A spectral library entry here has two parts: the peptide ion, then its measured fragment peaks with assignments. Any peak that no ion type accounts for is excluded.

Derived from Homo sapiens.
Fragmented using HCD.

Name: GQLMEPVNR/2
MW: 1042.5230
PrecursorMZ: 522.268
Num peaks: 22
158.09 5 a2
169.06 34 b2-NH3
169.13 6 PV-CO internal
175.12 10 y1
186.09 100 b2
197.13 3 PV internal
217.14 11 LM-CO internal
245.13 6 LM internal
261.09 4 ME internal
272.13 3 y2-NH3
282.14 3 b3-NH3
289.16 4 y2
299.17 31 b3
374.17 2 LME internal
468.26 9 y4-NH3
484.75 1 y8-H2O++
485.28 98 y4
513.75 2 precursor-NH3++
596.31 8 y5-H2O
614.33 60 y5
745.36 89 y6
858.45 80 y7
Assignment confidence: 0.99